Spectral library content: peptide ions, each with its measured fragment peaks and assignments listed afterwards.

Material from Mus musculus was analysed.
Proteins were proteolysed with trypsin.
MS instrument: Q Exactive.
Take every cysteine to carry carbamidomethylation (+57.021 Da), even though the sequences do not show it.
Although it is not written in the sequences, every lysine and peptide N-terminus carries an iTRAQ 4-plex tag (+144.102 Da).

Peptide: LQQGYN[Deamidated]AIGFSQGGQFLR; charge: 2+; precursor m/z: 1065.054
    101.071 (67) [Imm-Q]
    120.081 (115) [Imm-F]
    136.076 (161) [Imm-Y]
    145.109 (926) [tag ion]
    158.092 (103) [y1-17]
    175.119 (489) [y1]
    186.087 (78) [int(QG)]
    216.097 (92) [int(SQ)]
    228.183 (115)
    230.198 (285) [a1]
    243.108 (123) [int(QGG)]
    246.157 (350)
    258.193 (496) [b1]
    259.152 (105)
    271.176 (82) [y2-17]
    274.151 (703)
    275.219 (79)
    288.203 (69) [y2]
    291.215 (586)
    297.118 (70)
    358.257 (118) [a2]
    386.252 (394) [b2]
    387.234 (239)
    401.263 (80)
    402.246 (246)
    403.278 (201)
    418.245 (97) [y3-17]
    419.274 (180)
    435.271 (67) [y3]
    474.269 (124)
    484.254 (67)
    486.316 (129) [a3]
    490.311 (309)
    502.263 (977)
    504.233 (108)
    514.311 (347) [b3]
    571.332 (363) [b4]
    603.314 (116)
    621.351 (220)
    631.306 (547)
    651.304 (73)
    677.373 (172) [y6]
    706.399 (182) [a5]
    716.401 (107)
    732.401 (90)
    734.396 (135) [b5]
    744.386 (134)
    745.392 (134)
    752.394 (121)
    805.433 (79) [y7]
    832.403 (95) [b6-17]
    849.424 (172) [b6]
    865.479 (71)
    892.466 (216) [y8]
    920.457 (111) [b7]
    953.448 (67)
    1039.530 (93) [y9]
    1096.552 (380) [y10]
    1209.641 (195) [y11]
    1262.663 (67) [y12-18]
    1280.674 (999) [y12]
    1378.684 (81) [y13-17]
    1395.698 (259) [y13]
    1615.783 (74) [y15]
Confidence: probable